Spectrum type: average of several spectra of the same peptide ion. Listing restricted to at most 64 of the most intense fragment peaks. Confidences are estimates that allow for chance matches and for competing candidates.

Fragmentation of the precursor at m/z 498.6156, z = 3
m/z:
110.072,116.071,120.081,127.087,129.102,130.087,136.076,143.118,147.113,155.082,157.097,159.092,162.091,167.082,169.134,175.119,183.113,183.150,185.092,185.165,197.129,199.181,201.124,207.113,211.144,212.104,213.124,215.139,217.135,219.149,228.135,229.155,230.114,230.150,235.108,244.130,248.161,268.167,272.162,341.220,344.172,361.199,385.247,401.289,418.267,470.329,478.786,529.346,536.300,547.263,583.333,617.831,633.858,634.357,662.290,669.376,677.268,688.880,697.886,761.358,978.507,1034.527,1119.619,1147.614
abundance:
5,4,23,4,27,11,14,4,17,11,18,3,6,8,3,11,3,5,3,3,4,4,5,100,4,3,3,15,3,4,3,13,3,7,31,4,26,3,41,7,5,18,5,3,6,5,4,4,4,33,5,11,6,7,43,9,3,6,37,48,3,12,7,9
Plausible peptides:
1) VGATYSRDLLGITK | 99%
PTMs: none
Formula: C66H112N18O21
Share of listed intensity explained: 34%
Source protein: DNA-directed RNA polymerase subunit beta' (rpoC, P0A8T7)
Organism: Escherichia coli
Order not fixed by the main ion series: Y5-L10, G11-I12
Assigned peaks:
| m/z | ion |
|---|---|
| 147.113 | y1 |
| 248.161 | y2 |
| 418.267 | y4 |
| 583.333 | y10 2+ |
| 633.858 | y11 2+ |
| 669.376 | y12 2+ |
| 697.886 | y13 2+ |
| 157.097 | b2 |
| 228.135 | b3 |
| 130.087 | y1-NH3 |
| 230.150 | y2-H2O |
| 116.071 | y2-NH3 2+ |
| 201.124 | y4-NH3 2+ |
| 688.880 | y13-H2O 2+ |
| 129.102 | a2 |
| 212.104 | internal GAT-H2O |
| 230.114 | internal GAT |
| 272.162 | internal GIT |
| 385.247 | internal LGIT |
| 136.076 | imm. Y |
| 634.357 | y11 2+ isotope |

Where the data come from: This sample is of Escherichia coli origin. Frag. method: HCD.